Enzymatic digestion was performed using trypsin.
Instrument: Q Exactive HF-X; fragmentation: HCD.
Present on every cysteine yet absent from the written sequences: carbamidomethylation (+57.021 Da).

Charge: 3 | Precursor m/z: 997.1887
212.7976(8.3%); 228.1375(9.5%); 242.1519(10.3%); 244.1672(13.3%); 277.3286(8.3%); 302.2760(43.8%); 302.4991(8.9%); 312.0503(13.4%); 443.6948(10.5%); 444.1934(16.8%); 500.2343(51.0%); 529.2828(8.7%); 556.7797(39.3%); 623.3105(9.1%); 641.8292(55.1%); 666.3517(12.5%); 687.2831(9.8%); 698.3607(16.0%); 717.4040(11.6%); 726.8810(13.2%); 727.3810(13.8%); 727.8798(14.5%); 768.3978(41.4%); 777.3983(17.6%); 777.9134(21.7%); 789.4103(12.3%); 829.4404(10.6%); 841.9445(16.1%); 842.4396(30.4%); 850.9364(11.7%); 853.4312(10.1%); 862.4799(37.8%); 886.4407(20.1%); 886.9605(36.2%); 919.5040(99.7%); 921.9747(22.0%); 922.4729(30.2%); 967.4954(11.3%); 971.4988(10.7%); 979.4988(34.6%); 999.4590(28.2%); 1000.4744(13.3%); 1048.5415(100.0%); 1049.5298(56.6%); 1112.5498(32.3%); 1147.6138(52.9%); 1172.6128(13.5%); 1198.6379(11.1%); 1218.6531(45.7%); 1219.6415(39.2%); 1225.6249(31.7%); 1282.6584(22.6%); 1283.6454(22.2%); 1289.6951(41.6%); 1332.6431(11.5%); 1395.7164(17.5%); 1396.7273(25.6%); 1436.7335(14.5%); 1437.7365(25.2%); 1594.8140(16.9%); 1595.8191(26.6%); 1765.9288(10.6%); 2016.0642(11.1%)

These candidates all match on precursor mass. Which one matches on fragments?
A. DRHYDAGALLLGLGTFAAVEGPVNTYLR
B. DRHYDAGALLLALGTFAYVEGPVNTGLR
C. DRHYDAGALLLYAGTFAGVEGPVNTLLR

A, namely DRHYDAGALLLGLGTFAAVEGPVNTYLR. How many b and y ions match? 26 for A, 7 for B and 7 for C.

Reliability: secure, 99%
Ions assigned: b8^2 (443.69); b9^2 (500.23); b10^2 (556.78); b12^2 (641.83); y5 (666.35); b5 (687.28); b13^2 (698.36); b14^2 (726.88); b14^2 13C (727.38); b14^2 13C2 (727.88); b15-H2O^2 (768.40); b15^2 (777.40); y15-NH3^2 (789.41); b16-H2O^2 (841.94); b16-NH3^2 (842.44); b16^2 (850.94); y7 (862.48); y8 (919.50); b18^2 (921.97); b18^2 13C (922.47); b19^2 (971.50); b9 (999.46); y9 (1048.54); b10 (1112.55); y10 (1147.61); y11 (1218.65); b24^2 (1219.64); b11 (1225.62); b12 (1282.66); y12 (1289.70); b13 (1395.72); b13 13C (1396.73); y13 (1436.73); y13 13C (1437.74); y15 (1594.81); y15 13C (1595.82)